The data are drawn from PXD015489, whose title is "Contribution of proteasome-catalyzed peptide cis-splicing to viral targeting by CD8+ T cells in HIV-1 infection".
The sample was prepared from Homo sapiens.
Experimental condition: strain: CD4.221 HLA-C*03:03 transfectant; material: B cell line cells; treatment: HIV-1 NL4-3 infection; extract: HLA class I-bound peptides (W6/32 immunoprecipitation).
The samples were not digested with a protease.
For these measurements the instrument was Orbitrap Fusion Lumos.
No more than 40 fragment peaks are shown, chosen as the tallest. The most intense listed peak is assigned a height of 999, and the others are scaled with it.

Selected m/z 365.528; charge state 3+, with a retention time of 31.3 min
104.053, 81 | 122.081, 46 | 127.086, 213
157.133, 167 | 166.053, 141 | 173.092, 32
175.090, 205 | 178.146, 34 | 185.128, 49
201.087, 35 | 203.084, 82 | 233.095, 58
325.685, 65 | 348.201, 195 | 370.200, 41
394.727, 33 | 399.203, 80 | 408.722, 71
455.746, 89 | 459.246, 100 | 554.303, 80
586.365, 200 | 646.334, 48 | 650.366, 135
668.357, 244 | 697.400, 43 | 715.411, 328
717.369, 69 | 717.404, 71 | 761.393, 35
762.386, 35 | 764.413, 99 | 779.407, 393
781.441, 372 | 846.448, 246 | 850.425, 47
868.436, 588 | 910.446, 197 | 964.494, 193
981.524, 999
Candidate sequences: {"LAMETRKVM[+15.9949]": 0.99}
Mods: oxidation on M9
Explained intensity: 33%
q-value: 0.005
From protein: VPS35 endosomal protein-sorting factor-like (VPS35L, Q7Z3J2)
Residues: 681-689
Species: Homo sapiens
Measured neutral mass: 1093.562 Da
Residues whose order the peaks leave open: L1-A2, T5-V8
Peak annotations: immonium M (104.053) | a2 (157.133) | y1 (166.053) | b2 (185.128) | y5^2 (325.685) | y5-CH4SO (586.365) | y5 (650.366) | y6-CH4SO (715.411) | y6-H2O (761.393) | y6-NH3 (762.386) | y6 (779.407) | y7-CH4SO (846.448) | y7 (910.446)